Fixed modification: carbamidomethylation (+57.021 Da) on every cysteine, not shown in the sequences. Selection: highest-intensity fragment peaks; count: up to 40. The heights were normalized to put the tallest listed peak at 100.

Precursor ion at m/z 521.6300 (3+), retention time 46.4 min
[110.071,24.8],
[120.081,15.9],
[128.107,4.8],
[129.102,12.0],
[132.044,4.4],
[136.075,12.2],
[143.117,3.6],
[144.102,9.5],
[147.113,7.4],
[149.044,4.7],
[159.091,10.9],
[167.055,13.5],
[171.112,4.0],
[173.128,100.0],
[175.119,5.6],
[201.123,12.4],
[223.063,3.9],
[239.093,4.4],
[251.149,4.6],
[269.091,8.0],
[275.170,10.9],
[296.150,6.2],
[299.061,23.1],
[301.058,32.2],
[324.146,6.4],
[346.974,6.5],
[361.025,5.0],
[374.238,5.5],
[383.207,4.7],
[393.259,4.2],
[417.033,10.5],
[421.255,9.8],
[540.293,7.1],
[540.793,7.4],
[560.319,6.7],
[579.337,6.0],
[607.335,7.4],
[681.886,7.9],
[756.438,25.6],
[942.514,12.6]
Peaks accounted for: Imm-H = 110.07, y1-18 = 129.10, int(LG-28) = 143.12, y1 = 147.11, Imm-W = 159.09, int(LG) = 171.11, a2 = 173.13, b2 = 201.12, int(LH) = 251.15, y3 = 275.17, int(HW-28) = 296.15, int(HW) = 324.15, y4 = 374.24, int(WPV) = 383.21, int(GLLH) = 421.26, y9^2+ = 540.29, y9^2+ iso1 = 540.79, y5 = 560.32, y12^2+ = 681.89, y7 = 756.44, y8 = 942.51
Top hit: SLGLLHWPVWVGAK
Reliability: highly likely
Precursor error: -5.6 ppm; Protein's organism: Homo sapiens; Measured neutral mass: 1561.868 Da; Stretches of unproven order: S1-L2, G3-L5, P8-V9, G12-A13

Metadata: Material from Homo sapiens was analysed. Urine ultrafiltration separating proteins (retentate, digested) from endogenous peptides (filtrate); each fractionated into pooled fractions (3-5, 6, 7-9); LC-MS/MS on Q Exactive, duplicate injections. These are HCD spectra.